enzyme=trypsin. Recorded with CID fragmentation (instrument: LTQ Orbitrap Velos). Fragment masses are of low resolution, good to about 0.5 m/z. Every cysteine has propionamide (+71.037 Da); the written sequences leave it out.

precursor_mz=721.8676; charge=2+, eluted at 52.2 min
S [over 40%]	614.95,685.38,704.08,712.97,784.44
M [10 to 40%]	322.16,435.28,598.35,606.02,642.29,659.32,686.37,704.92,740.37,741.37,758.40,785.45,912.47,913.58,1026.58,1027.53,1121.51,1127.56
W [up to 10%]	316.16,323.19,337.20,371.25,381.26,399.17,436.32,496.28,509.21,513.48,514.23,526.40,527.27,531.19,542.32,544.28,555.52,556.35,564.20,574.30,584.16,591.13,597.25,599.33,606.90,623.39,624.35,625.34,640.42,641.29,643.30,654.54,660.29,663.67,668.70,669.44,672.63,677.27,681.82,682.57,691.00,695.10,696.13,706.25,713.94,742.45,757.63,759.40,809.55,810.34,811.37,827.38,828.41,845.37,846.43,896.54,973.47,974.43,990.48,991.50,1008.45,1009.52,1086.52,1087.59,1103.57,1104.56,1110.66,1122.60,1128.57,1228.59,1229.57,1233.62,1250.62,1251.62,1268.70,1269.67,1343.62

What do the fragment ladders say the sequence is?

The precursor's neutral mass is 1441.721 Da, given m/z 721.8676 and charge 2+.

The y ions, taken from the C-terminus, build up from water plus a proton (19.018):
y2 322.16: +303.14 = maybe C(+71.04) + E, or F + R, or M(+15.99) + R; order not shown
y3 435.28: +113.12 = L/I
y4 598.35: +163.07 = Y
y5 685.38: +87.03 = S
y6 784.44: +99.06 = V
y7 912.47: +128.03 = K/Q
y8 1026.58: +114.11 = N
y9 1127.56: +100.98 = T
y10 1228.59: +101.03 = T
The last y ion falls 214.14 short of MH+, which corresponds to maybe D + V, or L/I + T; order not shown

With a proton (1.007) as the starting point, the b ladder from the N-terminus reads:
b 316.16: +315.15 = maybe E + W; order not shown
b 531.19: +215.03 = maybe K/Q + S, or N + T; order not shown
b 659.32: +128.13 = K/Q
b 758.40: +99.08 = V
b 845.37: +86.97 = S
b 1008.45: +163.08 = Y
b 1121.51: +113.06 = L/I
b 1268.70: +147.19 = F
From the last b ion to the whole peptide (MH+ - H2O): 156.02 = R

Partial sequence: <gap 214.14>TTN(K/Q)VSYLFR. Any L could be I.

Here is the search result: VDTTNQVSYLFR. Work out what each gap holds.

VD accounts for the 214.14 gap (calc. 214.095).
Calculated mass 1441.720 Da; observed 1441.721 Da.

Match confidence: 99%
Labelled peaks:
mz,ion
316.16,b3
322.16,y2
399.17,b4-H2O
435.28,y3
436.32,y3 iso1
531.19,b5
598.35,y4
599.33,y4 iso1
606.02,y10-H2O++
614.95,y10++
641.29,b6-H2O
642.29,b6-NH3
643.30,b6-NH3 iso1
659.32,b6
660.29,b6 iso1
685.38,y5
686.37,y5 iso1
712.97,p-H2O++
740.37,b7-H2O
741.37,b7-NH3
742.45,b7-NH3 iso1
758.40,b7
759.40,b7 iso1
784.44,y6
785.45,y6 iso1
827.38,b8-H2O
845.37,b8
846.43,b8 iso1
912.47,y7
913.58,y7 iso1
990.48,b9-H2O
1008.45,b9
1026.58,y8
1027.53,y8 iso1
1103.57,b10-H2O
1121.51,b10
1122.60,b10 iso1
1127.56,y9
1128.57,y9 iso1
1228.59,y10
1229.57,y10 iso1
1250.62,b11-H2O
1251.62,b11-NH3
1268.70,b11
1269.67,b11 iso1